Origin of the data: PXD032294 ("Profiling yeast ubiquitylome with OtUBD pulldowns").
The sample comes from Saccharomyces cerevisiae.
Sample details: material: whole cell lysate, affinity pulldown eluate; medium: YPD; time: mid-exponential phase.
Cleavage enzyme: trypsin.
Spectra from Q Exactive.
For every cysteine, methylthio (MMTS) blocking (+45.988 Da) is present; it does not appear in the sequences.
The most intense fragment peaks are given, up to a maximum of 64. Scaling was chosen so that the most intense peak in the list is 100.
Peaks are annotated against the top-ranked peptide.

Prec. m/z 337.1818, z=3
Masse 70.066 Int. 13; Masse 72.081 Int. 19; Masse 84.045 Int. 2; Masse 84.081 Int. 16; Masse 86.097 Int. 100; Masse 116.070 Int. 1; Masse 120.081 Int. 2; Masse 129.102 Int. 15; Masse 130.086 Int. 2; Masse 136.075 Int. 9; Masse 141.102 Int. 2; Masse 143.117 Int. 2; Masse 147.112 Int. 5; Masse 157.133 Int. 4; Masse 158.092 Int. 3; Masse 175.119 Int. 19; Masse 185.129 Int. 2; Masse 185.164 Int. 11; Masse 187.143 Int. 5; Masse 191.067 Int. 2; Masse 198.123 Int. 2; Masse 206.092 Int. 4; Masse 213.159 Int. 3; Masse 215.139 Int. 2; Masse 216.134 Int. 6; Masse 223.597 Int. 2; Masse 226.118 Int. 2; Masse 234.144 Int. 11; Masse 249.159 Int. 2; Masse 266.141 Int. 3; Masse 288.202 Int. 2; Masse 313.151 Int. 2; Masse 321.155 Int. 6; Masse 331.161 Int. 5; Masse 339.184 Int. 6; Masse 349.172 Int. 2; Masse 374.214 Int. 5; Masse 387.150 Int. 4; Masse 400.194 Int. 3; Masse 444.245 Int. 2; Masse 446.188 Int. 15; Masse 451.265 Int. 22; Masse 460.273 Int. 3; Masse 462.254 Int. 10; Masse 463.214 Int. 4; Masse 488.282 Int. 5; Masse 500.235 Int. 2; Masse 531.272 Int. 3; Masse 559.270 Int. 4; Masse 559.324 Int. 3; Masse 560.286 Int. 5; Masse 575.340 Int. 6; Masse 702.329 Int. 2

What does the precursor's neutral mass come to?
From (m/z − 1.00728) × 3 we get 1008.524 Da.

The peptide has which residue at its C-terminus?
R = arginine.

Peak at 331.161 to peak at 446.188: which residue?
Measured gap 115.027 versus residue mass 115.027: a match to aspartate (D).

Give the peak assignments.
84.081 → immonium K-NH3
86.097 → immonium L/I
136.075 → immonium Y
158.092 → y1-NH3
175.119 → y1
198.123 → b2-H2O
216.134 → b2
223.597 → b4²⁺
313.151 → b3-H2O
321.155 → y2-NH3
331.161 → b3
446.188 → b4
451.265 → y3
559.270 → b5

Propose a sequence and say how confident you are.
SKDDIIYR, probability 98%

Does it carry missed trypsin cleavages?
The number of missed sites is 1: after K2.

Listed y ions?
y1 and y3.